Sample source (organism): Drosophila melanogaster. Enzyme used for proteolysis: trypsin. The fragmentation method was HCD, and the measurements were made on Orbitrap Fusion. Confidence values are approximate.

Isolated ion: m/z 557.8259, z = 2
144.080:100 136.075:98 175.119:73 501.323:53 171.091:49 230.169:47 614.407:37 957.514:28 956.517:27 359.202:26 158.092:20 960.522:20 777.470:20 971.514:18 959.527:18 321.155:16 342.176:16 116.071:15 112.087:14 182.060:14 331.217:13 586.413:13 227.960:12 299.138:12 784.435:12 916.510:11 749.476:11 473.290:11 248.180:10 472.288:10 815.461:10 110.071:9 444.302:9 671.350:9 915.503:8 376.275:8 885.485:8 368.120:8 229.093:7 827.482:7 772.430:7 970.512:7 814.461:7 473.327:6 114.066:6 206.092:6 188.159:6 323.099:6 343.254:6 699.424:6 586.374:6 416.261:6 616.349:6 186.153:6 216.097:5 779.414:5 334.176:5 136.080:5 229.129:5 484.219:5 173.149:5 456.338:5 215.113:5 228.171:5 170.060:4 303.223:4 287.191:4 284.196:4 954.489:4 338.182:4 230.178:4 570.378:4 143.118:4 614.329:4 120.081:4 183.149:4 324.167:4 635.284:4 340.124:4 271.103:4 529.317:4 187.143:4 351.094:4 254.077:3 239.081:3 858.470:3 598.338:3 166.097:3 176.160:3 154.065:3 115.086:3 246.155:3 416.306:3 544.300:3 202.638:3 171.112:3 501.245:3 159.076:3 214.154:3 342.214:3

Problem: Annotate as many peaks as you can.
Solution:
175.119  y1 +R
338.182  y2 +Y
501.245  y3 +Y
614.329  y4 +I
671.350  y5 +G
784.435  y6 +L
331.217  b1 +[+229.1629]-T
444.302  b2 +L
501.323  b3 +G
614.407  b4 +I
777.470  b5 +Y
158.092  y1-NH3
321.155  y2-NH3
484.219  y3-NH3
303.223  a1
416.306  a2
473.327  a3
586.413  a4
749.476  a5
284.196  LGI internal
334.176  GIY internal
112.087  immonium R-NH3
136.075  immonium Y
230.169  cleaved tag

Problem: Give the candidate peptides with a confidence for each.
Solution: [+229.1629]-TLGIYYR
P(correct): 99%

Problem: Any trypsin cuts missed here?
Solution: No missed sites.